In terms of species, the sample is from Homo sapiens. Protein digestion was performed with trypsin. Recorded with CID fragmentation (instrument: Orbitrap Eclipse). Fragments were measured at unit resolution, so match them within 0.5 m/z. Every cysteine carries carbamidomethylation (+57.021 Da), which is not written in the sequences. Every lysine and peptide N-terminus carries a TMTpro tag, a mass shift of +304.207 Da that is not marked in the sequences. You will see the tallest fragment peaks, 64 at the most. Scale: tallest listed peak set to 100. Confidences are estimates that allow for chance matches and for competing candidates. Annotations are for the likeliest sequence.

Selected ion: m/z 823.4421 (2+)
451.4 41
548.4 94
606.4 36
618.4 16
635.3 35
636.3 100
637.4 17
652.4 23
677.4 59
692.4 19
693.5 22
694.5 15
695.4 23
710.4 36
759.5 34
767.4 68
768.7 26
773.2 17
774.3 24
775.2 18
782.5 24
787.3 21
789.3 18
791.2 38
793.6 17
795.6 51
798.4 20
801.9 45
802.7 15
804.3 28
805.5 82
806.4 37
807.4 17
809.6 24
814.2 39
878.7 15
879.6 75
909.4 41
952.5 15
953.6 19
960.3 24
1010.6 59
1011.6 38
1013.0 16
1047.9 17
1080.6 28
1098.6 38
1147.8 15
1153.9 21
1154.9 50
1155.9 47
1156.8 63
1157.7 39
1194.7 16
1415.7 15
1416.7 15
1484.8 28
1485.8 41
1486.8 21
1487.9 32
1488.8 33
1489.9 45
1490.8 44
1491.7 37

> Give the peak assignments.
| m/z | ion |
|---|---|
| 451.4 | y1 +K |
| 548.4 | y2 +P |
| 635.3 | y3 +S |
| 782.5 | y4 +F |
| 879.6 | y5 +P |
| 1010.6 | y6 +M |
| 636.3 | b3 +SED |
| 767.4 | b4 +M |
| 1098.6 | b7 +PFS |
| 1080.6 | b7-18 |
| 618.4 | y3-17 or b3-18 |
| 814.2 | prec-18^2+ |
| 637.4 | b3 M+1 |
| 1011.6 | y6 M+1 |

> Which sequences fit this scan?
SEDMPFSPK
Certainty: very strong
Close rivals: none